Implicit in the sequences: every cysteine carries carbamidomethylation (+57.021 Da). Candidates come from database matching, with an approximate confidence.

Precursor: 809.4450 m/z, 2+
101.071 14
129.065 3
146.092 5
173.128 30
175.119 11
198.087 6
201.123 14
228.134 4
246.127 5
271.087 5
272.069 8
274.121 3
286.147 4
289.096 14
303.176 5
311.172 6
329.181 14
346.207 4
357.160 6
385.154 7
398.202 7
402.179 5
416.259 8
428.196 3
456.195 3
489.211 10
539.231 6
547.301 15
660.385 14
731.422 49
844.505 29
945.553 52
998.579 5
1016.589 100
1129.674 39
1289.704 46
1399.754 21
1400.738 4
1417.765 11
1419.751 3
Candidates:
  TVQCIATIALMIQR 99%
Calculated monoisotopic mass: 1616.8742 Da; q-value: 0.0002; Precursor neutral mass: 1616.875 Da; Stretches of unproven order: T1-V2
What each peak is:
* 101.071 = immonium Q
* 173.128 = a(2)+
* 175.119 = y(1)+
* 201.123 = b(2)+
* 228.134 = int. VQ
* 246.127 = int. CI-CO
* 274.121 = int. CI
* 286.147 = y(2)-NH3+
* 289.096 = int. QC
* 303.176 = y(2)+
* 311.172 = b(3)-H2O+
* 329.181 = b(3)+
* 402.179 = int. QCI
* 416.259 = y(3)+
* 489.211 = b(4)+
* 547.301 = y(4)+
* 660.385 = y(5)+
* 731.422 = y(6)+
* 844.505 = y(7)+
* 945.553 = y(8)+
* 998.579 = y(9)-H2O+
* 1016.589 = y(9)+
* 1129.674 = y(10)+
* 1289.704 = y(11)+
* 1399.754 = y(12)-H2O+
* 1400.738 = y(12)-NH3+
* 1417.765 = y(12)+

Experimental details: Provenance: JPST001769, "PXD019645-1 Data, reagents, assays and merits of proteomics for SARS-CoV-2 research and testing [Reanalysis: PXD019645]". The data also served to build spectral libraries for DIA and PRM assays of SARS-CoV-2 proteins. Enzyme used for proteolysis: trypsin. Instrument for these spectra: Orbitrap Fusion Lumos.